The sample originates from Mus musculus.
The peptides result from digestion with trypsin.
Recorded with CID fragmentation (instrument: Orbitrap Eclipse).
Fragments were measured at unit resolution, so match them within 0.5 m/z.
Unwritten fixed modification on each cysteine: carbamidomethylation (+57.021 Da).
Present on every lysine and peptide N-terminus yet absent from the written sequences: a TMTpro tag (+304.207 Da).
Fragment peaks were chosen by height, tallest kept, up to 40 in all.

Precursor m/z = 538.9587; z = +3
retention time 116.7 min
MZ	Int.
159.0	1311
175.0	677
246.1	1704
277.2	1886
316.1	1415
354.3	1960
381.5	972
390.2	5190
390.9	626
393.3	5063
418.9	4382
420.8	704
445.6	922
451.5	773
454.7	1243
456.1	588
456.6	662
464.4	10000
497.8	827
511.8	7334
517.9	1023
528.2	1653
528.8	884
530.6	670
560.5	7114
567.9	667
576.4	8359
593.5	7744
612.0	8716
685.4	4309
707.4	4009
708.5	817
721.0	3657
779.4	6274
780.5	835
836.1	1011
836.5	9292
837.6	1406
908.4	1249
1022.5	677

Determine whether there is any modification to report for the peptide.
None to report.

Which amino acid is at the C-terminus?
Arginine, symbol R.

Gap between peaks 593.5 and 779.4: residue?
The gap amounts to 185.9; the matching residue is tryptophan (W) at residue mass 186.1.

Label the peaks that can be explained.
- 464.4: y4
- 836.5: b5
- 612.0: b8^2+
- 576.4: b7^2+
- 593.5: y5
- 511.8: b6^2+
- 560.5: b3
- 779.4: y6
- 390.2: y6^2+
- 393.3: y3
- 418.9: b5^2+
- 685.4: b9^2+
- 707.4: b4
- 721.0: b10^2+
- 354.3: b4^2+
- 246.1: y2
- 528.2: y8^2+
- 837.6: b5 13C
- 159.0: immonium W
- 908.4: y7
- 454.7: y7^2+
- 381.5: y6-H2O^2+
- 780.5: y6 13C
- 708.5: b4 13C
- 175.0: y1
- 1022.5: b6

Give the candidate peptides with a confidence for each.
VGVFEWEAFAR (0.99)

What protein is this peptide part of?
Phosphoglycerate kinase 1 (Pgk1, P09411), residues 340 to 350.

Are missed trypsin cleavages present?
It has none.

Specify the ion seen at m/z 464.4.
m/z: 464.4 | Ion: y4 | Description: the last 4 residues (AFAR), charge 1+